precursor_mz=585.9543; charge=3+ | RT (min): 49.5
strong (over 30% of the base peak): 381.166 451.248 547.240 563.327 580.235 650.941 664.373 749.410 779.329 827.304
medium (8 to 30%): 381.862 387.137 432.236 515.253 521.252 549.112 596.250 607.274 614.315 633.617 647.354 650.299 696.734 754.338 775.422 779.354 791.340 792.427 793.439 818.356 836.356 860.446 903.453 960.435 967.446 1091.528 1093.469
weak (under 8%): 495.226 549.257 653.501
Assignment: HTFYTEGQQTLFQR, probability 0.90
Bond coverage: 6 of 13
Protein: Pectate lyase (BKM63_19780, A0A1J7CFQ0)
Protein positions: 337-350
Organism: Flavobacterium johnsoniae
Neutral mass: 1754.841 Da
Stretches of unproven order: H1-T5, L11-R14
Fragment matches:
779.329: b6
664.373: y5
381.166: b6-18^2
563.327: y4
775.422: y6-17
432.236: y3-18
647.354: y5-17
650.299: b5
818.356: b7-18
792.427: y6
836.356: b7
903.453: y7-17

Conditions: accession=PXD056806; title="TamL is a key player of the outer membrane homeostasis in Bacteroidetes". The biological source of the sample is Flavobacterium johnsoniae. Proteolysis: trypsin. Mass spectrometer used: timsTOF Pro.